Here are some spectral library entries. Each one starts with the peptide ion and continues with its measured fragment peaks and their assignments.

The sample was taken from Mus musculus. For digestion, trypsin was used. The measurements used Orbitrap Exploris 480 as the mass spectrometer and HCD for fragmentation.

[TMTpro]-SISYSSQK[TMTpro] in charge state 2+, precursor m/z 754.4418
| 219.148 | 17 |
| 226.120 | 17 |
| 230.172 | 47 |
| 233.182 | 25 |
| 305.216 | 46 | = whole tag
| 330.181 | 12 |
| 388.290 | 27 |
| 392.249 | 70 | = b1
| 444.262 | 44 |
| 451.323 | 68 | = y1
| 467.244 | 18 |
| 476.251 | 12 |
| 477.339 | 21 | = a2
| 505.334 | 40 | = b2
| 579.383 | 37 | = y2
| 592.367 | 59 | = b3
| 644.375 | 14 |
| 666.415 | 54 | = y3
| 676.438 | 36 |
| 727.435 | 21 |
| 737.420 | 11 | = b4-H2O
| 745.434 | 12 | = precursor-H2O(2+)
| 842.463 | 34 | = b5
| 911.487 | 14 | = b6-H2O
| 916.514 | 28 | = y5
| 929.499 | 22 | = b6
| 951.494 | 24 |
| 1003.545 | 48 | = y6
| 1057.557 | 28 | = b7
| 1075.568 | 18 |
| 1116.628 | 16 | = y7
| 1203.667 | 18 |
| 1278.711 | 14 |
| 1329.722 | 14 |
| 1345.743 | 31 |
| 1346.739 | 71 |
| 1347.738 | 100 |
| 1350.744 | 47 |
| 1351.746 | 64 |
| 1352.751 | 92 |
Confidence: 0.99